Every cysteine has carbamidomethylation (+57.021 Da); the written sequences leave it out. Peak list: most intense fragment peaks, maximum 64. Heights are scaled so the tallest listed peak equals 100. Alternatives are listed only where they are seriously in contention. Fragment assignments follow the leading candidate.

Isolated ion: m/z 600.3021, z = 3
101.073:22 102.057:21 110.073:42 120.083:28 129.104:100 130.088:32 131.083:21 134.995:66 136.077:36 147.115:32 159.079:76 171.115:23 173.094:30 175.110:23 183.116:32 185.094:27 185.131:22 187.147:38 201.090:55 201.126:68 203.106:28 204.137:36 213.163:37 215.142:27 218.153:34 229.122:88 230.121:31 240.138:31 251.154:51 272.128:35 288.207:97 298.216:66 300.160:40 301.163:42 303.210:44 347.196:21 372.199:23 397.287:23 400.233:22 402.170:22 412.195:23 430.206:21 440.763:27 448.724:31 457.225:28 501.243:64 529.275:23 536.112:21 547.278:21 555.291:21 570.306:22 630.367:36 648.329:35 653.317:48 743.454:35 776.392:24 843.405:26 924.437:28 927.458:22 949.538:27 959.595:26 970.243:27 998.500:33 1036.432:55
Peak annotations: y2 +KA (218.153), y3 +E (347.196), y5 +AE (547.278), y6 +T (648.329), y7 +Q (776.392), y15++ (843.405), b2 +LD (229.122), b8 (924.437), a2 (201.126), imm Q (101.073), imm E (102.057), imm H (110.073)
Leading candidate: LDEMGHQLVQTAEEKA
Assignment confidence: almost certain, 99%
Competing matches: nothing close
Mods: none | Matched intensity: 19% | Taxon: Brochothrix thermosphacta | Precursor neutral mass: 1797.884 Da

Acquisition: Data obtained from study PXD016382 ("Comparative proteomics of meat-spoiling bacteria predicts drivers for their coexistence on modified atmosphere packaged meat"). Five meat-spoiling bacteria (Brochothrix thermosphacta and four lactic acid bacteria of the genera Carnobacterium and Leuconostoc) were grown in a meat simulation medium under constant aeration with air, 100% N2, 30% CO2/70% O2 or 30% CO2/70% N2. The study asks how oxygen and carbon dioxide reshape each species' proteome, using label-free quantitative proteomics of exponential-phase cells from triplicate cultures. Experimental condition: material: bacterial cells; medium: meat simulation medium; time: exponential growth phase. The digestion used trypsin. Instrument used: Q Exactive HF-X. Fragmentation used: HCD.